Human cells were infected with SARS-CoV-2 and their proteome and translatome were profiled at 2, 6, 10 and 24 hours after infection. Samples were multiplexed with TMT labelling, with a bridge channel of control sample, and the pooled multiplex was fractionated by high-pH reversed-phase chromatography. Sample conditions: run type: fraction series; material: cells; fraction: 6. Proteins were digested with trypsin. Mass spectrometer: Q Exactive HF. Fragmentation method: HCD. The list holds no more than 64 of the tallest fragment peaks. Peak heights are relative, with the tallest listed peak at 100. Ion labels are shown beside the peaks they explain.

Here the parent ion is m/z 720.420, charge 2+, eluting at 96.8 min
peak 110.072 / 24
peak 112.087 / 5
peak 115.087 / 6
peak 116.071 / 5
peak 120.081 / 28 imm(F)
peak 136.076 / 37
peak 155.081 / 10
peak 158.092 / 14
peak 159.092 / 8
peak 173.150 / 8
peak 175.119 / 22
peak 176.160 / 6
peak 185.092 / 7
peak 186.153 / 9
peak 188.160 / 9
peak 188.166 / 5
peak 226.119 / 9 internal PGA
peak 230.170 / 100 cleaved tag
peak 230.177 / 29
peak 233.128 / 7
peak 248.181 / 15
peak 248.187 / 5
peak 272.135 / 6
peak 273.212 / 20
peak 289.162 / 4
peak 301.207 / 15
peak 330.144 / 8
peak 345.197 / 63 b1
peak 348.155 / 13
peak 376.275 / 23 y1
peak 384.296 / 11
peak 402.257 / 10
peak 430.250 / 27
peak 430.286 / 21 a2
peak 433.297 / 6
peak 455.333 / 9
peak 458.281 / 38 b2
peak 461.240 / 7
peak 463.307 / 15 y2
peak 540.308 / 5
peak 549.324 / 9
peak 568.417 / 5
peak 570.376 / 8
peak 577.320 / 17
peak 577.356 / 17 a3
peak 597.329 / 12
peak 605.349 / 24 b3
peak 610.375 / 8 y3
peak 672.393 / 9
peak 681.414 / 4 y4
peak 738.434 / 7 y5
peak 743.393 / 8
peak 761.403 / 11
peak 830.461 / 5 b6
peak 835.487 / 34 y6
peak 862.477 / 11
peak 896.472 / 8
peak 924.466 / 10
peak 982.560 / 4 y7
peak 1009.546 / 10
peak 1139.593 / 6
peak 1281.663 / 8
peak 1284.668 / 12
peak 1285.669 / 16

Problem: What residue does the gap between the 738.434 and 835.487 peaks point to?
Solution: gap=97.053; residue=proline (P); residue mass=97.053

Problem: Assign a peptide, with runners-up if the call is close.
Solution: (+229.16)-DLFPGAFSK(+229.16) (prob. 99%)